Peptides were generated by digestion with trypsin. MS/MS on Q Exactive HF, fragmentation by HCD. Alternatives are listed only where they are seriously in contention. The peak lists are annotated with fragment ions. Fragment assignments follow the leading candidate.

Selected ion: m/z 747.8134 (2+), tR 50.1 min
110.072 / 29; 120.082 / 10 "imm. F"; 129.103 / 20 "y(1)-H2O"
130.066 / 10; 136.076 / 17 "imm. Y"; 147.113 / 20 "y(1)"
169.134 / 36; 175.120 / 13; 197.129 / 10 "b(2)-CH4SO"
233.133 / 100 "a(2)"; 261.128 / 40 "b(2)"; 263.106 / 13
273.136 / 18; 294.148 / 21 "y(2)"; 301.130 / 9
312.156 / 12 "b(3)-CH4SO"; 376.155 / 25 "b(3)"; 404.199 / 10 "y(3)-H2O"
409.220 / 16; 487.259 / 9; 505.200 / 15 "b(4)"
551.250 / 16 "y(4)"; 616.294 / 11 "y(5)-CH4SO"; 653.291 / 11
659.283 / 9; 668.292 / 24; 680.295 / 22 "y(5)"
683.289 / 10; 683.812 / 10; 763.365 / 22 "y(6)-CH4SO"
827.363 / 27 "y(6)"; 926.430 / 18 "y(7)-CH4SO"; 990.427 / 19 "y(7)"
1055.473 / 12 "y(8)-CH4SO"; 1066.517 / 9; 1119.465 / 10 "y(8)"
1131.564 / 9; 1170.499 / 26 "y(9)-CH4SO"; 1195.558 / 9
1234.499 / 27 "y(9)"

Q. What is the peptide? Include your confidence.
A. M[Oxidation]LDEYFEEQM[Oxidation]K
Conf.: near certain, 99%

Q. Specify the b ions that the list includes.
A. b2, b3 and b4.

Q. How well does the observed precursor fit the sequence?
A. A theoretical m/z of 747.8100 puts the error at +4.6 ppm.

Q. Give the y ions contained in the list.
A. y1, y2, y4, y5, y6, y7, y8 and y9.